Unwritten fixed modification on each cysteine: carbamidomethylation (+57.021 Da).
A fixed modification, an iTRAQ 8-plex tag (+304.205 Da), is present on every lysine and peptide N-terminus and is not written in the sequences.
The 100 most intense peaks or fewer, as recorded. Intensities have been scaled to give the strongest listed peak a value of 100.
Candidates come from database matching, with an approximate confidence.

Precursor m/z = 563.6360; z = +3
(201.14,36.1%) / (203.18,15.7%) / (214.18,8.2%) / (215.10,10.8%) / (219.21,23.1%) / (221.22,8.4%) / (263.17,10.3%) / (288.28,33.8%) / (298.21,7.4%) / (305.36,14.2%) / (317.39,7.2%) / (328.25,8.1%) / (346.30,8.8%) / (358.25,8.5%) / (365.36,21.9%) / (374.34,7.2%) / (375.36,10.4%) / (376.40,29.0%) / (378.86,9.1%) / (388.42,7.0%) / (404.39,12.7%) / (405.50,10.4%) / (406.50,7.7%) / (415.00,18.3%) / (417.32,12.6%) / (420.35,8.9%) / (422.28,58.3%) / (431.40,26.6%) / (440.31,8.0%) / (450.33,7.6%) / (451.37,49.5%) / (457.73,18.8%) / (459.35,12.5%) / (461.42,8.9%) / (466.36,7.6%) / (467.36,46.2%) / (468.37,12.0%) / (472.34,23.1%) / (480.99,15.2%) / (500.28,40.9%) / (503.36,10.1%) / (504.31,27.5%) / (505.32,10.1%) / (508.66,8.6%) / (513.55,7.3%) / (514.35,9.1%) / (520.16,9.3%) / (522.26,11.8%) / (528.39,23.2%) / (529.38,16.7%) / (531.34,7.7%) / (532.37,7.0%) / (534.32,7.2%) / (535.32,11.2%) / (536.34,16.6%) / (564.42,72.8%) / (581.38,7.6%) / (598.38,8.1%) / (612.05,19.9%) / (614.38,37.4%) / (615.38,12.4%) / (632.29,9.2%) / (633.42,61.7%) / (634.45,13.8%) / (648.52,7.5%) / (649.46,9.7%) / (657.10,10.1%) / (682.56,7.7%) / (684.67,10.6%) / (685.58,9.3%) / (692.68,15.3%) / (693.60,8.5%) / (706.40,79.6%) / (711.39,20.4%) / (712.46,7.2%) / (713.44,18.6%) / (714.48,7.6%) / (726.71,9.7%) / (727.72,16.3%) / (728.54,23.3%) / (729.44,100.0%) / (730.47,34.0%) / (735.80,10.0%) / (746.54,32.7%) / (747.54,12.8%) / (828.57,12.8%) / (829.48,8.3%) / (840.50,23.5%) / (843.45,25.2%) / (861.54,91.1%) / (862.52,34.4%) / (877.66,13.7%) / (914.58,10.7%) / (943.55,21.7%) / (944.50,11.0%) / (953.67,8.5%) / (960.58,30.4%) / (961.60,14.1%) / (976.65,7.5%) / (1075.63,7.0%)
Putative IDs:
* AQELDVDM[+31.9898]K 90%
Mods: dioxidation on M8; Formula: C57[13C]14H121N17[15N]2O25S; Theoretical neutral mass: 1687.8912 Da; Mass error: -3.0 ppm; Share of listed intensity explained: 42%; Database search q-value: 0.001
Peak annotations: b1 at 376.40 | y4^2 at 415.00 | b5-H2O^2 at 422.28 | b5^2 at 431.40 | y1 at 451.37 | b6^2 at 480.99 | b2 at 504.31 | b2+i at 505.32 | y2 at 614.38 | b3 at 633.42 | b3+i at 634.45 | y8-H2O^2 at 648.52 | y3-H2O at 711.39 | y3 at 729.44 | y3+i at 730.47 | b4 at 746.54 | b4+i at 747.54 | y4 at 828.57 | y4+i at 829.48 | b5 at 861.54 | b5+i at 862.52 | y5 at 943.55 | y5+i at 944.50 | b6 at 960.58 | b6+i at 961.60 | b7 at 1075.63

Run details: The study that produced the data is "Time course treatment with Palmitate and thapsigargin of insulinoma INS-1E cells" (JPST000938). Sampled organism(s): Rattus rattus. The sample: material: INS-1E insulinoma cells; strain: INS-1E. The peptides result from digestion with trypsin. Recorded with CID fragmentation (instrument: LTQ Orbitrap Velos). Expect fragment mass errors of up to 0.5 m/z.